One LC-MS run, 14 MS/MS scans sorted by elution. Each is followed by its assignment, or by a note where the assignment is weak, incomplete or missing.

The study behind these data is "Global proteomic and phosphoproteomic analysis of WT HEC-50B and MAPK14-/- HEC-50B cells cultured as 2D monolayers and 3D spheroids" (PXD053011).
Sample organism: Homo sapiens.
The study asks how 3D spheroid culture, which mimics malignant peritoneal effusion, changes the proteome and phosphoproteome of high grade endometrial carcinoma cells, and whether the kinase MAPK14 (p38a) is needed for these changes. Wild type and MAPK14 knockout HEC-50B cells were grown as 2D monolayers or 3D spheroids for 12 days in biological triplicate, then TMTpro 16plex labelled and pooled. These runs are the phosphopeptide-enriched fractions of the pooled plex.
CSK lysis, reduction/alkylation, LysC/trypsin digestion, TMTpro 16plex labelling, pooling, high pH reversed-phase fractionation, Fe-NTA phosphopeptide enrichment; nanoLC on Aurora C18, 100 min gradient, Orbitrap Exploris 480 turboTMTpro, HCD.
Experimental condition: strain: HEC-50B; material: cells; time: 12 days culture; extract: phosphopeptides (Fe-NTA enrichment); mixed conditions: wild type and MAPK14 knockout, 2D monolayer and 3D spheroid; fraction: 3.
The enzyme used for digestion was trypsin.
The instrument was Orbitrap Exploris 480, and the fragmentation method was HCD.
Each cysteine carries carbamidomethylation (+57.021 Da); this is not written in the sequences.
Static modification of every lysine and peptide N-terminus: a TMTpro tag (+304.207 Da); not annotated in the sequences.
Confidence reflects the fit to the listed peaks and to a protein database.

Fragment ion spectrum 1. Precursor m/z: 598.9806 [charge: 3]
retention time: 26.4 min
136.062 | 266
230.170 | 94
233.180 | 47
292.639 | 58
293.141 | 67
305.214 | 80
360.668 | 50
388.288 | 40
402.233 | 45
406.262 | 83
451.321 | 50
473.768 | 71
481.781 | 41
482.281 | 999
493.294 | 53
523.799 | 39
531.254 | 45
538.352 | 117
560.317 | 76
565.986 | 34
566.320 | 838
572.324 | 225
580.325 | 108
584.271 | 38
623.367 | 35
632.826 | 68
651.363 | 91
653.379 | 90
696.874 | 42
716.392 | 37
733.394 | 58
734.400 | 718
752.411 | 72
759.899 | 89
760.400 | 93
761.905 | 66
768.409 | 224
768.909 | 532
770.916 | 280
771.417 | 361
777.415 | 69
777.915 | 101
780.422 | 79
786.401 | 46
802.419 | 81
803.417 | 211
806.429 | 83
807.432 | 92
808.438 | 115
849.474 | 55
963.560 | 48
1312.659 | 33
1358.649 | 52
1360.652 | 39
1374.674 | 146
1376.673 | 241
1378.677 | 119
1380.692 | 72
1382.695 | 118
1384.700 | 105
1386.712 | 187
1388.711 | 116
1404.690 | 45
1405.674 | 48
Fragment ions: y6^2+ 482.281, precursor-98^3+ 566.320, b5-98 734.400, y2 538.352, b3 580.325, b4 651.363, y3 653.379, b1 406.262, tag ion 305.214, y6-17^2+ 473.768, y5-17 849.474, b2 493.294, y1 451.321, y6 963.560, y7-98^2+ 523.799, a4 623.367
Ranking:
  TSSAT(ph)PGRDSK (confidence 99%)
PTMs: phosphorylation on T5
Monoisotopic mass: 1793.9170 Da
Precursor mass error: +1.7 ppm
Intensity explained: 40%
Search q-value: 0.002
From protein: AF4/FMR2 family member 4 (AFF4, Q9UHB7)
Location: 524-534
Precursor neutral mass: 1793.920 Da

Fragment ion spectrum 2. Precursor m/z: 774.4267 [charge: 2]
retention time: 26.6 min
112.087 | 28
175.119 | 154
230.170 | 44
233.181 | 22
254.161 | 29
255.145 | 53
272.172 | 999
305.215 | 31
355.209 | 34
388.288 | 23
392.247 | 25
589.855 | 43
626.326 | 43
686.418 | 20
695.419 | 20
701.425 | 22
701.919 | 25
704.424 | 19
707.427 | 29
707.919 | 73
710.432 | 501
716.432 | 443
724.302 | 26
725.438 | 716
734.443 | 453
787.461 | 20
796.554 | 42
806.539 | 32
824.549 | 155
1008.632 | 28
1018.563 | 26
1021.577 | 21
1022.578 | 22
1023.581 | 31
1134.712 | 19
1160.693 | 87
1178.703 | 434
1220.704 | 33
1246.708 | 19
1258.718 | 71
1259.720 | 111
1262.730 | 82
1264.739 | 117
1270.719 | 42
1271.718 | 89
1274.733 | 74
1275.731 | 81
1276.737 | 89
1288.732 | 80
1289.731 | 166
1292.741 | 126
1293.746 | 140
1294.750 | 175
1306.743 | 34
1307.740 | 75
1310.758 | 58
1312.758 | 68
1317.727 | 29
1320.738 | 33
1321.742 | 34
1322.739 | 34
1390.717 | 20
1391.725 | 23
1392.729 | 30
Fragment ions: y2 272.172, precursor-98^2+ 725.438, b6-98 1178.703, b2 824.549, y1 175.119, y2-17 255.145, y6-98 626.326, b6-98^2+ 589.855, a2 796.554, y3-98 355.209, b2-18 806.539, tag ion 305.215, y2-18 254.161, b4 1008.632, imm R-17 112.087, y6 724.302, b1 392.247, int(KPSS) 704.424
Ranking:
  SKPSST(ph)PR (confidence 98%)
PTMs: phosphorylation on T6
Monoisotopic mass: 1546.8366 Da
Precursor mass error: +1.5 ppm
Intensity explained: 43%
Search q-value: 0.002
From protein: Nucleophosmin (NPM1, P06748)
Location: 214-221
Precursor neutral mass: 1546.839 Da

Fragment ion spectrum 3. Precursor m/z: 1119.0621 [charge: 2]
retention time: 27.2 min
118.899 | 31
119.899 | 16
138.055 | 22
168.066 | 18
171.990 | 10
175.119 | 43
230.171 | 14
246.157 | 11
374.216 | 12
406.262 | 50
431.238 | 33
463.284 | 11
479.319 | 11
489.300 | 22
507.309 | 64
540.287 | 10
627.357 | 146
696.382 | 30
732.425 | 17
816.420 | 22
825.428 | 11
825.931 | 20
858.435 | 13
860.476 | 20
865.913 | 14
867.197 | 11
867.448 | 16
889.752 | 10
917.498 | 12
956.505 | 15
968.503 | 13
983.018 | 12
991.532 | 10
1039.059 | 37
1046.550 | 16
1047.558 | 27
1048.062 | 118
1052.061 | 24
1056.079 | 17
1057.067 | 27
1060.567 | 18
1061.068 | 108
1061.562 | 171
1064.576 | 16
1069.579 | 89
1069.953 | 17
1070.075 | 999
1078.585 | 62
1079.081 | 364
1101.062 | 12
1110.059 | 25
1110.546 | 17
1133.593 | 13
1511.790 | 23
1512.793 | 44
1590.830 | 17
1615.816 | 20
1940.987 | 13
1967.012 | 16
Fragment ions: precursor-98^2+ isotope 1070.075, y6 627.357, precursor-98^2+ 1069.579, b2 507.309, b1 406.262, b13-98 isotope 1512.793, y1 175.119, y4 431.238, y7-98 696.382, precursor-17^2+ 1110.059, b13-98 1511.790, b2-18 489.300, y17-98^2+ 816.420, b5 860.476, b4 732.425, y3 374.216, b6 917.498, a2 479.319, y2 246.157
Ranking:
  TTPQQGASGPGRS(ph)PVGQAR with an M+1 precursor (confidence 85%)
  TTPQQGAS(ph)GPGRSPVGQAR with an M+1 precursor (confidence 10%)
PTMs: phosphorylation on S13
Monoisotopic mass: 2235.1082 Da
Intensity explained: 54%
From protein: Rho guanine nucleotide exchange factor 5 (ARHGEF5, Q12774)
Location: 971-989
Precursor neutral mass: 2236.110 Da (M+1 peak)

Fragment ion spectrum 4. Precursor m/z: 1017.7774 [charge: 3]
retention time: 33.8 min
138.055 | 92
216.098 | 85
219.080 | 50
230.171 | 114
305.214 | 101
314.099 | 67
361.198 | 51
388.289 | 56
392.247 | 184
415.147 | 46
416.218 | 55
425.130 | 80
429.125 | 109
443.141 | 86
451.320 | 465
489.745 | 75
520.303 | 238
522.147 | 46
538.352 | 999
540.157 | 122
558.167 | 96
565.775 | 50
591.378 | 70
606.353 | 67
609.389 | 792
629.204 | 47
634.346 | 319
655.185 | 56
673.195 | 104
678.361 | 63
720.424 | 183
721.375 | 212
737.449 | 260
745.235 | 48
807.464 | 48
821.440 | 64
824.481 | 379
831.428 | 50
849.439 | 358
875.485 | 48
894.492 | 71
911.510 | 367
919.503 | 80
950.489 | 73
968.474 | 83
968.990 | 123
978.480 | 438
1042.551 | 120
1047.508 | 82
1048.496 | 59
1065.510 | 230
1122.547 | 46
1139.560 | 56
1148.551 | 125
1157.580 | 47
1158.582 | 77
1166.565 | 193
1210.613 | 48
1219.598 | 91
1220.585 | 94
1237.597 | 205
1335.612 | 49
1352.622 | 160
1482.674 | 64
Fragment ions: y2 538.352, y3 609.389, y1 451.320, b6 978.480, y5 824.481, y6 911.510, b5 849.439, b3 634.346, y4 737.449, b2 520.303, b7 1065.510, b4 721.375, b9 1237.597, b8 1166.565, b1 392.247, y4-17 720.424, b10 1352.622, b8-18 1148.551, y7 1042.551, tag ion 305.214, b9-18 1219.598, int(SQ) 216.098, b7-18 1047.508, y8 isotope 1158.582, a6 950.489, y6-17 894.492, y3-18 591.378, a3 606.353, a5 821.440, b7-17 1048.496, y8-18 1139.560, int(MS) 219.080, b5-18 831.428, y8 1157.580
Ranking:
  SQNSQESTADES(ph)EDDMSSQASK with an M+2 precursor (confidence 99%)
PTMs: phosphorylation on S12
Monoisotopic mass: 3048.3000 Da
Intensity explained: 77%
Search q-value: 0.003
From protein: Fanconi anemia group D2 protein (FANCD2, Q9BXW9)
Location: 1401-1422
Precursor neutral mass: 3050.310 Da (M+2 peak)

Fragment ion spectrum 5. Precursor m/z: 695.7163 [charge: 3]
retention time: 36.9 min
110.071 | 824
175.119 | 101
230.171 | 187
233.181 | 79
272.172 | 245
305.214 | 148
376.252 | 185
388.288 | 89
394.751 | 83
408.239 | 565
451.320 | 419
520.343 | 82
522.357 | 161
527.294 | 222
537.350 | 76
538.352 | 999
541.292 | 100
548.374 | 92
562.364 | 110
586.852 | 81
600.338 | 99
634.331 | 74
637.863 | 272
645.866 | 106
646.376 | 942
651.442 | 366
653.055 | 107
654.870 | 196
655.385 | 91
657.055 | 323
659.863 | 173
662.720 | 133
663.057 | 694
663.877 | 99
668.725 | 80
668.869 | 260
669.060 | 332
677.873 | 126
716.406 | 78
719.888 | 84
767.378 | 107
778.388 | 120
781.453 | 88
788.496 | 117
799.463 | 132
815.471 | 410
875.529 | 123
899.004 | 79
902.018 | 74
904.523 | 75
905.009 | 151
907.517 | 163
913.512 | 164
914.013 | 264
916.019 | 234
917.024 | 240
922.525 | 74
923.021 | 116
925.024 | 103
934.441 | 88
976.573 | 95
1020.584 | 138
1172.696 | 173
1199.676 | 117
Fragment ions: y2 538.352, imm H 110.071, precursor-98^3+ 663.057, b5-98^2+ 408.239, y1 451.320, b5-98 815.471, y3 651.442, b10-98^2+ 668.869, y8 1172.696, tag ion 305.214, y5 875.529, y4 788.496, b9-98 1199.676, b2 562.364, b9-98^2+ 600.338, y6 976.573, y4^2+ 394.751, y2-18 520.343, y8^2+ 586.852
Ranking:
  TRPSS(ph)PVTSHISK (confidence 95%)
PTMs: phosphorylation on S5
Monoisotopic mass: 2084.1276 Da
Precursor mass error: -0.3 ppm
Intensity explained: 45%
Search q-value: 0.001
From protein: Ubiquitin carboxyl-terminal hydrolase BAP1 (BAP1, Q92560)
Location: 517-529
Precursor neutral mass: 2084.127 Da

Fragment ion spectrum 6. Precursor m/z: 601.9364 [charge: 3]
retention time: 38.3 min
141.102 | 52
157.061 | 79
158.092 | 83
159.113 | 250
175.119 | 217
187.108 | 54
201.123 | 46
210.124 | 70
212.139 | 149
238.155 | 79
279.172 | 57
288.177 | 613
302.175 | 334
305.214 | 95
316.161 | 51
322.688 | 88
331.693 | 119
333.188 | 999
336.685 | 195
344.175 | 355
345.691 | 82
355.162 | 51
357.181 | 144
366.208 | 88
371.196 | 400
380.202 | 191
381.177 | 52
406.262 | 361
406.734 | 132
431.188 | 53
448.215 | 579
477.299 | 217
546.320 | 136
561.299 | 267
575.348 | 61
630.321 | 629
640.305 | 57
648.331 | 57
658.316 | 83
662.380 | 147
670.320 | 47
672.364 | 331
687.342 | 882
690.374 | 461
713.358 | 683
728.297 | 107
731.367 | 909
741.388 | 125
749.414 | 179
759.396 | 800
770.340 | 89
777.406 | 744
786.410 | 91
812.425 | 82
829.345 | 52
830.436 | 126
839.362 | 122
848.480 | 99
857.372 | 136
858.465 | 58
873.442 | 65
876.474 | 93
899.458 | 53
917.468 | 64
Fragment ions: y3 333.188, y7-98 731.367, b6-98 777.406, y6-98 630.321, y4 448.215, b5-98 690.374, b1 406.262, y5 561.299, int(SV-28) 159.113, b2 477.299, y1 175.119, b6-18 857.372, b3-98 546.320, y8-98 830.436, y6 728.297, tag ion 305.214, b7-98 876.474, b5-18 770.340, y1-17 158.092, y9-98 917.468, int(SV) 187.108, y4-17 431.188, y7 829.345, y3-17 316.161, int(VT) 201.123
Ranking:
  TAS(ph)GSSVTS(ph)LDGTR with an M+1 precursor (confidence 90%)
  TAS(ph)GSSVT(ph)SLDGTR with an M+1 precursor (confidence 5%)
PTMs: phosphorylation on S3 and phosphorylation on S9
Monoisotopic mass: 1801.7821 Da
Intensity explained: 48%
From protein: Protein NDRG1 (NDRG1, Q92597)
Location: 328-341
Precursor neutral mass: 1802.787 Da (M+1 peak)

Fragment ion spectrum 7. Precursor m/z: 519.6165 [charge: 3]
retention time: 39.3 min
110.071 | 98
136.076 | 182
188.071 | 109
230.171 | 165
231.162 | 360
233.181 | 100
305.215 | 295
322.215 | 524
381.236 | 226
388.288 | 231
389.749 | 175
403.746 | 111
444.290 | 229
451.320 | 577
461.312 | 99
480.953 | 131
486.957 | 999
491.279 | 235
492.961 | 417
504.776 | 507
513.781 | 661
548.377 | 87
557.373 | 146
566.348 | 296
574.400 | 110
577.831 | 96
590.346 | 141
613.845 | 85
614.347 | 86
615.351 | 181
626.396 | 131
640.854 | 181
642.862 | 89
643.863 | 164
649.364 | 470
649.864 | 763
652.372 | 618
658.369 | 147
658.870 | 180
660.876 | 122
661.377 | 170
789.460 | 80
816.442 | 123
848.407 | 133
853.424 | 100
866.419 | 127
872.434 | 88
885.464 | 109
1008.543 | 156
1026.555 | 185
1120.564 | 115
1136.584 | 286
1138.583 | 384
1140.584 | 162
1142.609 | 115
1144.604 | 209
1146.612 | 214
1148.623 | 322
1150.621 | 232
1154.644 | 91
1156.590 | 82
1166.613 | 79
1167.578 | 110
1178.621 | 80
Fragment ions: precursor-98^3+ 486.957, y1 451.320, b3-98^2+ 322.215, b6-98^2+ 504.776, b1^2+ 231.162, y2 566.348, tag ion 305.215, imm Y 136.076, b6-98 1008.543, b2-17 557.373, y4 816.442, b4-98^2+ 403.746, b2 574.400, y5-98 885.464, b1 461.312
Ranking:
  RLS(ph)YSDK (confidence 95%)
PTMs: phosphorylation on S3
Monoisotopic mass: 1555.8257 Da
Precursor mass error: +1.3 ppm
Intensity explained: 32%
From protein: Protein kinase C delta type (PRKCD, Q05655)
Location: 643-649
Precursor neutral mass: 1555.828 Da

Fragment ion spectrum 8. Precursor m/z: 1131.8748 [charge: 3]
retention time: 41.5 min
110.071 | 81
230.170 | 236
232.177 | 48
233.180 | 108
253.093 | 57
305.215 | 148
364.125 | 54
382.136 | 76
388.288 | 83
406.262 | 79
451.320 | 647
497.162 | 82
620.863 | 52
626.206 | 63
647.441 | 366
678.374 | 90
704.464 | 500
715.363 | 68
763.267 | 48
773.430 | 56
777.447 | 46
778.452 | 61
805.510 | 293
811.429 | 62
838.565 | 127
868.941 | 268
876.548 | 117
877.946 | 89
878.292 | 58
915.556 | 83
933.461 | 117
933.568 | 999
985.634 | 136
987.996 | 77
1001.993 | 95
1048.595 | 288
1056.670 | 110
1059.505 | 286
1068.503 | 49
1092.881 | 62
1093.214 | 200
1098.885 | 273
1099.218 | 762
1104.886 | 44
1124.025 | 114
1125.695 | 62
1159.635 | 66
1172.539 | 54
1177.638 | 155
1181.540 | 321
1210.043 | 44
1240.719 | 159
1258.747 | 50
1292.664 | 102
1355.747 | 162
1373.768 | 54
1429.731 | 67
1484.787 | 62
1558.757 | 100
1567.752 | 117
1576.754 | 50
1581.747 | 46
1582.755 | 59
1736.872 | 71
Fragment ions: y7 933.568, y1 451.320, y4 704.464, y3 647.441, y5 805.510, b13-98^2+ 1059.505, b10-98^2+ 868.941, b7-98 1355.747, b6-98 1240.719, tag ion 305.215, b3 985.634, b2 838.565, y6 876.548, b11-98^2+ 933.461, b14-98^2+ 1124.025, b4 1056.670, b12-98^2+ 1001.993, b7-98^2+ 678.374, y7-18 915.556, int(DDEH) 497.162, imm H 110.071, b1 406.262, int(DEH) 382.136, b10-98 1736.872, y9-17 1159.635, b9-98^2+ 811.429, b8-98 1484.787, b5-98 1125.695, b8 1582.755, int(HD) 253.093, int(DEH-18) 364.125, b6-98^2+ 620.863
Ranking:
  TKFAS(ph)DDEHDEHDENGATGPVK with an M+2 precursor (confidence 90%)
PTMs: phosphorylation on S5
Monoisotopic mass: 3390.6187 Da
Intensity explained: 59%
From protein: Lupus La protein (SSB, P05455)
Location: 362-383
Precursor neutral mass: 3392.603 Da (M+2 peak)

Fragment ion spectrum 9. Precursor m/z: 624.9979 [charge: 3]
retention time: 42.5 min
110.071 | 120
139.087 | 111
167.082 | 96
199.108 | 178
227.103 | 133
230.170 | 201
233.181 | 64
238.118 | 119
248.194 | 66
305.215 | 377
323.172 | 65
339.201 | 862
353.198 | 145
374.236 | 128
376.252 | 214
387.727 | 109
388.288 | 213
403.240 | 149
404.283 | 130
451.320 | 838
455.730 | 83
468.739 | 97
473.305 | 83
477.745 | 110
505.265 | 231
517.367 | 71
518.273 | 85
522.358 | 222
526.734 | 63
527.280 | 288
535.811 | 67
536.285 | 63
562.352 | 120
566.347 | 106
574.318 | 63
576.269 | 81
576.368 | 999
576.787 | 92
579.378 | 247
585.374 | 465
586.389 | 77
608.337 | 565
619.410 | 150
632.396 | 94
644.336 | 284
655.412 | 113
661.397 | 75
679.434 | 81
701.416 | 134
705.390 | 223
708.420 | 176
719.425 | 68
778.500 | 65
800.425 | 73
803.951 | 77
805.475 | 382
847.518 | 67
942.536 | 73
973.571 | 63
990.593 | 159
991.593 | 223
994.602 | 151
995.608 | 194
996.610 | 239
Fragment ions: y1 451.320, b3-98 608.337, y4 805.475, tag ion 305.215, y2 579.378, b4-98 705.390, b1 376.252, y3 708.420, y4^2+ 403.240, y2-17 562.352, y7^2+ 535.811, y6 973.571
Ranking:
  AYS(ph)PPPAPEQK (confidence 99%)
PTMs: phosphorylation on S3
Monoisotopic mass: 1871.9680 Da
Precursor mass error: +2.1 ppm
Intensity explained: 29%
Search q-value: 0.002
From protein: Splicing factor, arginine/serine-rich 19 (SCAF1, Q9H7N4)
Location: 237-247
Precursor neutral mass: 1871.972 Da

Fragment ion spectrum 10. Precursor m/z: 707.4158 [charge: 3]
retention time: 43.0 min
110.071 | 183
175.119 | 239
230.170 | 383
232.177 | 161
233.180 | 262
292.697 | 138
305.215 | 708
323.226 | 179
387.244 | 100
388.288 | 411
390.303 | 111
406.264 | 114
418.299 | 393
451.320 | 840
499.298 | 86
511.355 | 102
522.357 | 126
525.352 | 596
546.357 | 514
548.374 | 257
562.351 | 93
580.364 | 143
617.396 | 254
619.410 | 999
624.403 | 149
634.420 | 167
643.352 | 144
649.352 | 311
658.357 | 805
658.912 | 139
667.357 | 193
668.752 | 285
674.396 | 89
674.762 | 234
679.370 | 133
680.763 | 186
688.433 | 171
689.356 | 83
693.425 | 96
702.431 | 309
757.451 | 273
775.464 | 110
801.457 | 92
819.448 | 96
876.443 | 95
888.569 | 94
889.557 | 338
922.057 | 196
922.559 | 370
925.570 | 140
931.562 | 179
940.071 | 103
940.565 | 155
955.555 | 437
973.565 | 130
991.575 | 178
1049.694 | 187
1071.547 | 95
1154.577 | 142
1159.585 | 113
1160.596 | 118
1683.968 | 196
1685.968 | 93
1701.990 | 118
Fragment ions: y3 619.410, y1 451.320, tag ion 305.215, b4^2+ 525.352, b2 546.357, b1 418.299, b8-98^2+ 702.431, b3 617.396, precursor-98^3+ 674.762, b4 1049.694, y4-98 688.433, b6^2+ 624.403, b7-18^2+ 658.912, y7-98 973.565, y2 522.357, a1 390.303, y5-98 775.464, y7 1071.547
Ranking:
  LQAKPTSS(ph)PAK (confidence 65%)
  LQAKPTS(ph)SPAK (confidence 30%)
From protein: Treacle protein (TCOF1, Q13428)
Location: 576-586
Precursor neutral mass: 2119.226 Da

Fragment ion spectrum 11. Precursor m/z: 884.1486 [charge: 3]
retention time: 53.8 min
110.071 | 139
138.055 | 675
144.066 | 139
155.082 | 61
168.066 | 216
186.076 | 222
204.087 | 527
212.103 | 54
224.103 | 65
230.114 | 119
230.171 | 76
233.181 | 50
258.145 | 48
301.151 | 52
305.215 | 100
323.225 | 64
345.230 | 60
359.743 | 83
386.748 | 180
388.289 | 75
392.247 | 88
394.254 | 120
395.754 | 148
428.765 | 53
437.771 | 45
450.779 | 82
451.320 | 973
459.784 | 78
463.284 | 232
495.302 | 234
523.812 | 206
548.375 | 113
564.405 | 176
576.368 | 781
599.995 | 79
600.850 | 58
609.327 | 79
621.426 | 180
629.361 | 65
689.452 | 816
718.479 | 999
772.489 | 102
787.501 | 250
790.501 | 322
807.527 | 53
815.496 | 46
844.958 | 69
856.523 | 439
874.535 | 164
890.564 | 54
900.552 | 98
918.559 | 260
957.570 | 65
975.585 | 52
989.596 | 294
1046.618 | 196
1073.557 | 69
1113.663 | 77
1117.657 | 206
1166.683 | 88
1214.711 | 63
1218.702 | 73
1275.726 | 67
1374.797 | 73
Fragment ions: y1 451.320, b8 1117.657, y2 564.405, tag ion 305.215, b10 1275.726
Ranking:
  MLALALAESAQQAS(ph)TQSLK with an M+1 precursor (confidence 10%)
  MLALALAESAQQASTQS(ph)LK with an M+1 precursor (confidence 10%)
  MLALALAESAQQAST(ph)QSLK with an M+1 precursor (confidence 5%)
  other (confidence 75%)
Precursor neutral mass: 2649.424 Da (M+1 peak)

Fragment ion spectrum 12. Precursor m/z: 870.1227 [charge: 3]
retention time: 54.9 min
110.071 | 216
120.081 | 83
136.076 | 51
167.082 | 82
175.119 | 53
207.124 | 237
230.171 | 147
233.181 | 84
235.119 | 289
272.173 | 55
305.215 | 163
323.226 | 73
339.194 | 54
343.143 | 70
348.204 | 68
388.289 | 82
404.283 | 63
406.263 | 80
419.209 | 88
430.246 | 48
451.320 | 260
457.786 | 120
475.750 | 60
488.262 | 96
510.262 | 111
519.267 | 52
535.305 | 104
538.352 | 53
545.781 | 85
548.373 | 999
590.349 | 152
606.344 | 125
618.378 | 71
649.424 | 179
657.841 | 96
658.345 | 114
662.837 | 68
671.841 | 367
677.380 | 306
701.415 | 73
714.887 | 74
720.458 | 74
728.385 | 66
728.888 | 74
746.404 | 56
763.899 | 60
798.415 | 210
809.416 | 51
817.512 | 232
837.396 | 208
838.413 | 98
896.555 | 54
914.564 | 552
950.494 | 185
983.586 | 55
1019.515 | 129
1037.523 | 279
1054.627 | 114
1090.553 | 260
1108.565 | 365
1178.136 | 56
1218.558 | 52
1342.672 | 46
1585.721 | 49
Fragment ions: y2 548.373, y6 914.564, b10^2+ 671.841, b8 1108.565, b4 677.380, int(PH) 235.119, b7 1037.523, b8-18 1090.553, y1 451.320, int(PH-28) 207.124, y5 817.512, imm H 110.071, b13-98^2+ 798.415, b6 950.494, y3 649.424, tag ion 305.215, b7-18 1019.515, b3 606.344, y6^2+ 457.786, y8-98 1054.627, b2 535.305, b1 406.263, b11^2+ isotope 728.888, y4 720.458, y11-98^2+ 701.415, int(PHL) 348.204, b10-18^2+ 662.837, b11^2+ 728.385, b12^2+ 763.899, y7-98 983.586, y6-18 896.555, b10 1342.672
Ranking:
  TEAACLSAPHLAS(ph)PPATPK with an M+1 precursor (confidence 99%)
PTMs: phosphorylation on S13
Monoisotopic mass: 2606.3425 Da
Intensity explained: 71%
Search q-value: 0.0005
From protein: Transcription factor Gibbin (AHDC1, Q5TGY3)
Location: 1495-1513
Precursor neutral mass: 2607.346 Da (M+1 peak)

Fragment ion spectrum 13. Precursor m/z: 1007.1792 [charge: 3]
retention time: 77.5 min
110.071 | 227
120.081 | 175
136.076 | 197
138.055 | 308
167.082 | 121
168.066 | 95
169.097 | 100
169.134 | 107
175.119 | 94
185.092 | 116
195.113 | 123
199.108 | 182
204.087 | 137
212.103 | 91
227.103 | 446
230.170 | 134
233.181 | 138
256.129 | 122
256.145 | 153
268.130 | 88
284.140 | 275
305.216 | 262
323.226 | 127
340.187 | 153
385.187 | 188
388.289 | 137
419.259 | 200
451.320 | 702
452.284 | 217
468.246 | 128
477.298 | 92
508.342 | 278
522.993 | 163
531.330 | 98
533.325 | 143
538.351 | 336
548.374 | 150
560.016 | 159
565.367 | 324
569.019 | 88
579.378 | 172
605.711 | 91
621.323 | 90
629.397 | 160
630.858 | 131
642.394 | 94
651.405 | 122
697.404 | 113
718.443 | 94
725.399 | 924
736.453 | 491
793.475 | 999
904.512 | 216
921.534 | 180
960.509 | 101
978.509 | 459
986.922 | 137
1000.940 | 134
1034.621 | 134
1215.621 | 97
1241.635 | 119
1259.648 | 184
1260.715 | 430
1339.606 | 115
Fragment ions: y5 793.475, b3 725.399, y1 451.320, y4 736.453, b6-98 978.509, int(PE) 227.103, y9 1260.715, y2 538.351, b2 565.367, int(PW) 284.140, tag ion 305.216, b1 452.284, y6-17 904.512, int(TPW) 385.187, int(PT) 199.108, y6 921.534, imm F 120.081, int(PEL) 340.187, int(PW-28) 256.145, y7 1034.621, y9^2+ 630.858, int(PELQ) 468.246, int(GPT) 256.129, int(PS-18) 167.082, int(PS) 185.092, a3 697.404, y4-18 718.443
Ranking:
  FLCPSS(ph)PTTPWTPELQGPTSK (confidence 60%)
  FLCPS(ph)SPTTPWTPELQGPTSK (confidence 25%)
  FLCPSSPTT(ph)PWTPELQGPTSK (confidence 10%)
From protein: Rho guanine nucleotide exchange factor 5 (ARHGEF5, Q12774)
Location: 931-951
Precursor neutral mass: 3018.516 Da

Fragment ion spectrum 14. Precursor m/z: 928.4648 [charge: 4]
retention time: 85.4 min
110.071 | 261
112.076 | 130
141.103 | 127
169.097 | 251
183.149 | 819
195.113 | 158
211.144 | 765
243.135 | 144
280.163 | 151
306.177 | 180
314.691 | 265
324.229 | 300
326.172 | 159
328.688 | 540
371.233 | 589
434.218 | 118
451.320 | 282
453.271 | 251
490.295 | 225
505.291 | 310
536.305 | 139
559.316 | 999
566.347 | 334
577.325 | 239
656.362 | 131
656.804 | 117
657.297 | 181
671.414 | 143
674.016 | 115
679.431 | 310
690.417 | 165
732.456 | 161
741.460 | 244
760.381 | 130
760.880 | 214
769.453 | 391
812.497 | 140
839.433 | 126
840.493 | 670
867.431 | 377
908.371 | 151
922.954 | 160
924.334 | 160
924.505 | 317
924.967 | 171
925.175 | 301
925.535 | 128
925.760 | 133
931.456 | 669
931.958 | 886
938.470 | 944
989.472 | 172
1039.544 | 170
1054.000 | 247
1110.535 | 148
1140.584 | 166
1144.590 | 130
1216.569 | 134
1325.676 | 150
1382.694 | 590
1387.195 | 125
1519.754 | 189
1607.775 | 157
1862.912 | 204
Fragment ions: b3-98 559.316, b6 938.470, y18^2+ isotope 931.958, int(PL-28) 183.149, int(PL) 211.144, b6-98 840.493, y18^2+ 931.456, y13 1382.694, b5-98 769.453, b5 867.431, int(PLL) 324.229, imm H 110.071, int(PLLE) 453.271, int(AP) 169.097, y5 577.325, b2 490.295, y14^2+ isotope 760.880, y14 1519.754, b3 657.297, y9 1039.544, y10 1140.584, y6 690.417, y18-17^2+ 922.954, y5-18^2+ 280.163, y12 1325.676, int(LE) 243.135, y23-17^2+ 1216.569, b4-98 656.362, y14^2+ 760.381, int(AP-28) 141.103, a5 839.433
Ranking:
  GQS(ph)PLAPLLETLEDPSASHGGQTDAYLTLTSR with an M+1 precursor (confidence 90%)
PTMs: phosphorylation on S3
Monoisotopic mass: 3708.8209 Da
Intensity explained: 61%
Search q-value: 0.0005
From protein: Telomere-associated protein RIF1 (RIF1, Q5UIP0)
Location: 5-36
Precursor neutral mass: 3709.830 Da (M+1 peak)